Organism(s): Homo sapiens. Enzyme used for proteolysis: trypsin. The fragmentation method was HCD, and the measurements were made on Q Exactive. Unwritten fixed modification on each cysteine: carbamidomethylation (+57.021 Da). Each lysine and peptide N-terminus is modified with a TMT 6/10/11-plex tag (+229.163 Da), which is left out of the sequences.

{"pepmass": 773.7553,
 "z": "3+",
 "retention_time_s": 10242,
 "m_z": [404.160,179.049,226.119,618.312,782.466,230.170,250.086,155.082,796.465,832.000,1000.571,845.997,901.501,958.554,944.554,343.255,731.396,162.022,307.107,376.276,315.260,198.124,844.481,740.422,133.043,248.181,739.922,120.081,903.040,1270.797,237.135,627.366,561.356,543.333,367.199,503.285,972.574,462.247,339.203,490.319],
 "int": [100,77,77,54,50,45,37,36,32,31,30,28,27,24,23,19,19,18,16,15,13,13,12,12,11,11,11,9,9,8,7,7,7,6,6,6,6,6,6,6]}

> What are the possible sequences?
LCDLLGVPRPQLVPQPGAC, 0.99

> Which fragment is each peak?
{"179.049": "y1", "250.086": "y2", "307.107": "y3", "404.160": "y4", "343.255": "b1", "503.285": "b2", "618.312": "b3", "731.396": "b4", "844.481": "b5", "901.501": "b6", "1000.571": "b7", "627.366": "b9^2", "739.922": "b11^2", "796.465": "b12^2", "845.997": "b13^2", "958.554": "b15^2", "315.260": "a1", "972.574": "a7", "155.082": "int(PG)", "198.124": "int(PQ-CO)", "226.119": "int(PQ)", "339.203": "int(PQL)", "133.043": "C(cam) immonium", "230.170": "cleaved tag", "740.422": "b11^2 isotope"}

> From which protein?
Tubulin-specific chaperone D (TBCD, Q9BTW9), residues 1174 to 1192.

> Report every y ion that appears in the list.
y1, y2, y3 and y4.

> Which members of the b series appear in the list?
b1, b2, b3, b4, b5, b6, b7, b9, b11, b12, b13 and b15.